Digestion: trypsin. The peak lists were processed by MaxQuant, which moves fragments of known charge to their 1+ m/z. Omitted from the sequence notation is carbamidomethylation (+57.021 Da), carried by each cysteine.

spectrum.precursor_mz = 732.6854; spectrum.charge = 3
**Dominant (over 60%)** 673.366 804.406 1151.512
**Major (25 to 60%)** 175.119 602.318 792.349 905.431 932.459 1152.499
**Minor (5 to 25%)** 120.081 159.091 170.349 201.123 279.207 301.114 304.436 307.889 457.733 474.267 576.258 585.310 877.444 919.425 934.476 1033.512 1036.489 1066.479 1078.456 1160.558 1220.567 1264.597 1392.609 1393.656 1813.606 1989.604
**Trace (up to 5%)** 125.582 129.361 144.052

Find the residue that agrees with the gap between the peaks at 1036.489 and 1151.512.
A residue mass of 115.027, that of aspartate (D), matches the observed gap of 115.023.

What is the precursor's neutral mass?
Neutral mass = 3 × (m/z − 1.00728) = 2195.034 Da.

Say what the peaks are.
175.119 y1, 474.267 y4, 602.318 y5, 673.366 y6, 804.406 y7, 932.459 y8, 1160.558 y10, 792.349 b6, 905.431 b7, 1036.489 b8, 1151.512 b9, 576.258 b9++, 1264.597 b10, 585.310 y5-NH3, 457.733 y8-H2O++, 877.444 a7, 120.081 F immonium

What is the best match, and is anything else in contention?
FEREETIMDLQMAQLADR
Chance of being right: 0.99

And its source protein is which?
Uncharacterized protein LOC113508955 (LOC113508955, A0A7E5X420, Trichoplusia ni), residues 95 to 112.

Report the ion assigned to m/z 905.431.
You are looking at b7 at m/z 905.431, which corresponds to the first 7 residues (FEREETI), charge 1+.

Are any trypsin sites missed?
1, after R3.

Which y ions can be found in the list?
y1, y4, y5, y6, y7, y8 and y10.